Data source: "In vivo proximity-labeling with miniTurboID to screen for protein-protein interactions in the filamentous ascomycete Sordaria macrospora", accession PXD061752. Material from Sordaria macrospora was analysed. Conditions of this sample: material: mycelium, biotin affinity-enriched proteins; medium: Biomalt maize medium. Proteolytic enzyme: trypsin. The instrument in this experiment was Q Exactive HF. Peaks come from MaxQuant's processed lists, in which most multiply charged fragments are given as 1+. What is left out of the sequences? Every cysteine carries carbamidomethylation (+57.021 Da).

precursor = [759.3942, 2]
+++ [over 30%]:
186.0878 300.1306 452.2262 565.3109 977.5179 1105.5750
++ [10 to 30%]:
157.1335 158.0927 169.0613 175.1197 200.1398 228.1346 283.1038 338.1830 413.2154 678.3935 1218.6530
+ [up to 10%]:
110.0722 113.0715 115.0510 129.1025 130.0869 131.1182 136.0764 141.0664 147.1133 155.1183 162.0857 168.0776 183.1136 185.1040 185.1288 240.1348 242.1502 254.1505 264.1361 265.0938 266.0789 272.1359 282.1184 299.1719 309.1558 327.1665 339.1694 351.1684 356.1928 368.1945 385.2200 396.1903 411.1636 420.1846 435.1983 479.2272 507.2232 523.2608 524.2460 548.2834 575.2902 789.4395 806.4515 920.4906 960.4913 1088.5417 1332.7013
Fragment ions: [(175.12, "y1"), (338.18, "y2"), (452.23, "y3"), (565.31, "y4"), (678.39, "y5"), (806.45, "y6"), (920.49, "y7"), (977.52, "y8"), (1105.58, "y9"), (1218.65, "y10"), (1332.70, "y11"), (186.09, "b2"), (300.13, "b3"), (413.22, "b4"), (435.20, "y3-NH3"), (548.28, "y4-NH3"), (960.49, "y8-NH3"), (1088.54, "y9-NH3"), (168.08, "b2-H2O"), (169.06, "b2-NH3"), (282.12, "b3-H2O"), (283.10, "b3-NH3"), (396.19, "b4-NH3"), (523.26, "b5-H2O"), (524.25, "b5-NH3"), (158.09, "a2"), (272.14, "a3"), (385.22, "a4"), (200.14, "internal-NL-CO"), (228.13, "internal-NL"), (242.15, "internal-LQ"), (299.17, "internal-ANL"), (356.19, "internal-NLQ"), (136.08, "immonium Y")]
Assignment: NANLQGNQIINYR (prob. 0.99)
Precursor error: -0.5 ppm
Bonds covered: 11 of 12
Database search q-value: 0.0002
From protein: Clathrin heavy chain (SMACR_05963, A0A8S8ZQY1)
Location: 150-162
Precursor neutral mass: 1516.774 Da